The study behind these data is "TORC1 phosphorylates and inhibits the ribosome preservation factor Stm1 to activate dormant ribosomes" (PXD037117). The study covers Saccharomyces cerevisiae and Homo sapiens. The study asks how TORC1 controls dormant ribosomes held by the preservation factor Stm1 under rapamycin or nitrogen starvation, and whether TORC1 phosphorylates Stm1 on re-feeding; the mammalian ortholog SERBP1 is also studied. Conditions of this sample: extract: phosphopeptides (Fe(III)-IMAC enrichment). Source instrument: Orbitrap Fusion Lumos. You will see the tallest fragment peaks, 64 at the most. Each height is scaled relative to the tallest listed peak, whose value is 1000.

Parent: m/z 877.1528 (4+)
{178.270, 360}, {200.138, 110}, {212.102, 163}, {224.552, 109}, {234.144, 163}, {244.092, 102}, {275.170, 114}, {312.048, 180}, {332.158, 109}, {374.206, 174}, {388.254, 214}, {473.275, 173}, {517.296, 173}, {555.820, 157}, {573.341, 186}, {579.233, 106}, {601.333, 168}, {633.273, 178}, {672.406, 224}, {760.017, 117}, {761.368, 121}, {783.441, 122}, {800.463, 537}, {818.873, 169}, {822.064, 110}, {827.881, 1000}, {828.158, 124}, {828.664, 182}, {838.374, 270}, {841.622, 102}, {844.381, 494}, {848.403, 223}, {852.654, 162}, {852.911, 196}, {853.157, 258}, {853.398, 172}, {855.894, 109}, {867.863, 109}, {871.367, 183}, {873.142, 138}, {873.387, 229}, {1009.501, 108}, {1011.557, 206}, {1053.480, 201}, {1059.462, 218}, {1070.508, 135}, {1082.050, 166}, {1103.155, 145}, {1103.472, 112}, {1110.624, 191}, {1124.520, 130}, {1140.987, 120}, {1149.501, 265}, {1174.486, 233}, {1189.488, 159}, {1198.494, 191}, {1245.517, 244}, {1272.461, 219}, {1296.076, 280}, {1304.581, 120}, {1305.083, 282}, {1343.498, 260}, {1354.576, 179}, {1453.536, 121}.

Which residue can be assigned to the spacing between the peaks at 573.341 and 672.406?
Gap 99.065: valine (V), residue mass 99.068.

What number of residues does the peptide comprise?
A total of 30 residues.

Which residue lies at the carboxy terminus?
K (lysine).

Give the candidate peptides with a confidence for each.
KAPYLVQPNVPEKHNMSTQADNS(ph)DDEELQK
Assignment confidence: 99%
Other contenders: none found

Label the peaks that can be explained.
b2+ (200.14), internal-PN (212.10), y2+ (275.17), internal-APY (332.16), internal-PYL (374.21), y3+ (388.25), internal-PYLV (473.28), y4+ (517.30), b10++ (555.82), b5+ (573.34), internal-PYLVQ (601.33), b6+ (672.41), y6+ (761.37), b7-NH3+ (783.44), b7+ (800.46), parent-H3PO4++++ (852.65), parent-H3PO4++++ isotope (852.91), parent-H3PO4++++ 2nd isotope (853.16), parent-H3PO4++++ 3rd isotope (853.40), b18-NH3++ (1009.50), b9+ (1011.56), y9-H3PO4+ (1059.46), b19++ (1082.05), b10+ (1110.62), y20-H3PO4++ (1149.50), y10-H3PO4+ (1174.49), y20-H2O++ (1189.49), y20++ (1198.49), y11-H3PO4+ (1245.52), y10+ (1272.46), y23-H3PO4++ (1304.58), y23-H3PO4++ isotope (1305.08), y11+ (1343.50), y12-H2O+ (1453.54)

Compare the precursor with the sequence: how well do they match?
That is an error of -1.4 ppm, since the calculated m/z is 877.1540.